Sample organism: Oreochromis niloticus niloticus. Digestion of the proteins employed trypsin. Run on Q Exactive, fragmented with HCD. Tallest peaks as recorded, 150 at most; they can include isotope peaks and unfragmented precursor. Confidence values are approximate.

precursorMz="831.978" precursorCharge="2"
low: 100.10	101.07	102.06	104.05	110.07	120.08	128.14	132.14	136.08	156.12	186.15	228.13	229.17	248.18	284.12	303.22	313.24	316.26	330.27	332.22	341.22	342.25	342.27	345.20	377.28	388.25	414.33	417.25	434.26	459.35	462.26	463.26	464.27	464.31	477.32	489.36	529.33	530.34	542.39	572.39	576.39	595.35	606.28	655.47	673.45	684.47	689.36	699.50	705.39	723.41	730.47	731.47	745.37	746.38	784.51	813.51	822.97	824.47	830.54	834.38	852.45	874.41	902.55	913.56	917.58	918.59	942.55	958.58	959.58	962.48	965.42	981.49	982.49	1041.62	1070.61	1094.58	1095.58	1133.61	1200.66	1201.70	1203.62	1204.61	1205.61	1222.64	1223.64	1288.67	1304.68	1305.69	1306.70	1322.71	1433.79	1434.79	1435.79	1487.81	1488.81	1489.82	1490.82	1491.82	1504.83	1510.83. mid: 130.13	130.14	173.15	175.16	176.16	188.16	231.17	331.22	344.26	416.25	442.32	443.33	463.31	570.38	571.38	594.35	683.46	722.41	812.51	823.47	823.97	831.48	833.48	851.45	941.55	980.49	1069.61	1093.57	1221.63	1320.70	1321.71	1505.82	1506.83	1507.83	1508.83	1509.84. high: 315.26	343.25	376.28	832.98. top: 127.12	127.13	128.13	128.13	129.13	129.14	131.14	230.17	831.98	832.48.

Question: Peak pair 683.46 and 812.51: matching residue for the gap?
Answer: Subtraction gives 129.05, which matches the residue mass of glutamate (E) (129.04).

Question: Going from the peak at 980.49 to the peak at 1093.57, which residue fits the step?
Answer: The gap amounts to 113.08; the matching residue is leucine or isoleucine (L/I) at residue mass 113.08.

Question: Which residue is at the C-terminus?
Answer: K (lysine).

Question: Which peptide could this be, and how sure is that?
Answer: [TMT6plex]-IVQLEEQMSK[TMT6plex]
ID confidence: 0.99

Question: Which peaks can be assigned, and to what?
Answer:
- 101.07: imm Q
- 102.06: imm E
- 104.05: imm M
- 127.12: tag reporter
- 127.13: tag reporter
- 128.13: tag reporter
- 128.13: tag reporter
- 128.14: tag reporter
- 129.13: tag reporter
- 129.14: tag reporter
- 130.13: tag reporter
- 130.14: tag reporter
- 131.14: tag reporter
- 132.14: tag reporter isotope
- 228.13: internal VQ
- 230.17: intact tag
- 231.17: intact tag isotope
- 315.26: a1
- 316.26: a1 isotope
- 341.22: internal VQL
- 343.25: b1
- 344.26: b1 isotope
- 376.28: y1
- 377.28: y1 isotope
- 414.33: a2
- 442.32: b2
- 443.33: b2 isotope
- 463.31: y2
- 464.31: y2 isotope
- 542.39: a3
- 570.38: b3
- 571.38: b3 isotope
- 572.39: b3 2nd isotope
- 594.35: y3
- 595.35: y3 isotope
- 655.47: a4
- 683.46: b4
- 684.47: b4 isotope
- 722.41: y4
- 723.41: y4 isotope
- 784.51: a5
- 812.51: b5
- 813.51: b5 isotope
- 822.97: p-H2O^2+
- 823.47: p-NH3^2+
- 823.97: p-NH3^2+ isotope
- 824.47: p-NH3^2+ 2nd isotope
- 831.98: p^2+
- 832.48: p^2+ isotope
- 832.98: p^2+ 2nd isotope
- 833.48: p^2+ 3rd isotope
- 851.45: y5
- 852.45: y5 isotope
- 913.56: a6
- 941.55: b6
- 942.55: b6 isotope
- 962.48: y6-H2O
- 980.49: y6
- 981.49: y6 isotope
- 982.49: y6 2nd isotope
- 1041.62: a7
- 1069.61: b7
- 1070.61: b7 isotope
- 1093.57: y7
- 1094.58: y7 isotope
- 1095.58: y7 2nd isotope
- 1200.66: b8
- 1203.62: y8-H2O
- 1204.61: y8-NH3
- 1205.61: y8-NH3 isotope
- 1221.63: y8
- 1222.64: y8 isotope
- 1223.64: y8 2nd isotope
- 1320.70: y9
- 1321.71: y9 isotope
- 1322.71: y9 2nd isotope

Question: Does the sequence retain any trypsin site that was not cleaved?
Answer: There are none.